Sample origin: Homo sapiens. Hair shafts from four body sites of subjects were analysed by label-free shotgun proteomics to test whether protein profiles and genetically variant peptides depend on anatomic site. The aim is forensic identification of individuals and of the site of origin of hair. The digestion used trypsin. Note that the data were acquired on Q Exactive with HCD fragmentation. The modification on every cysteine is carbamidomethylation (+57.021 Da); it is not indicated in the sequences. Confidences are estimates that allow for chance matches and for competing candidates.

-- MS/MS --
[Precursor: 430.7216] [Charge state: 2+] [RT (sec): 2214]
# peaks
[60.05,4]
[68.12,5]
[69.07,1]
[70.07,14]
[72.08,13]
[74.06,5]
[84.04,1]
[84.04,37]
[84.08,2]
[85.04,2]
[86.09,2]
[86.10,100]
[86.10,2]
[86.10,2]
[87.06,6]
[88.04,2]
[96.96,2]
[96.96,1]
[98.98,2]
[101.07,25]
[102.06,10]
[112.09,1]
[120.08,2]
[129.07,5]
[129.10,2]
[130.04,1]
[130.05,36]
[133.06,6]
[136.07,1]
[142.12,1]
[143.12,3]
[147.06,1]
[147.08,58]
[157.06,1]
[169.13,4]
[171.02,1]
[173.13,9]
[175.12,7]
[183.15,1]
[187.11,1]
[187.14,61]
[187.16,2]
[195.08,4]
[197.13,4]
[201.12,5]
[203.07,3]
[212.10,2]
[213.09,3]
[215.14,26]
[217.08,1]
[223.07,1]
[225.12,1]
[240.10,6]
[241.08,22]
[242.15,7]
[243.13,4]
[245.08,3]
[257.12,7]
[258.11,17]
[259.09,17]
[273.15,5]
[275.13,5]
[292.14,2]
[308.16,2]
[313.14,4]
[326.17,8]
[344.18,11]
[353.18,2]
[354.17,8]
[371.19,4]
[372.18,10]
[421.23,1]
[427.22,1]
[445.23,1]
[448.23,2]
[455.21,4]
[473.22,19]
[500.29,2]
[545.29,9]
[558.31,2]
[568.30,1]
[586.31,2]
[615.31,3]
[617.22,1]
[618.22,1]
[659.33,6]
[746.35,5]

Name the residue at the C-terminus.
Glutamine (Q).

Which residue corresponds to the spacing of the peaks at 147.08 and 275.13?
Spacing 128.05 -> glutamine (Q), residue mass 128.06.

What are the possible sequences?
1. TIEELQQ, probability 0.95

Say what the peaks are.
m/z 74.06: a1
m/z 84.04: imm(E-H2O)
m/z 86.10: imm(L/I)
m/z 101.07: imm(Q)
m/z 102.06: imm(E)
m/z 129.07: y1-H2O
m/z 130.05: y1-NH3
m/z 147.08: y1
m/z 187.14: a2
m/z 197.13: b2-H2O
m/z 215.14: b2
m/z 225.12: IE-H2O internal
m/z 241.08: EE-H2O internal
m/z 242.15: LQ internal
m/z 243.13: IE internal
m/z 257.12: y2-H2O
m/z 258.11: y2-NH3
m/z 259.09: EE internal
m/z 275.13: y2
m/z 326.17: b3-H2O
m/z 344.18: b3
m/z 354.17: IEE-H2O internal
m/z 371.19: y3-NH3
m/z 372.18: IEE internal
m/z 445.23: a4
m/z 455.21: b4-H2O
m/z 473.22: b4
m/z 558.31: a5
m/z 568.30: b5-H2O
m/z 586.31: b5

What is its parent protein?
Keratin, type I cuticular Ha1 (KRT31, Q15323), residues 109 to 115 (other genes whose proteins hold it: 8).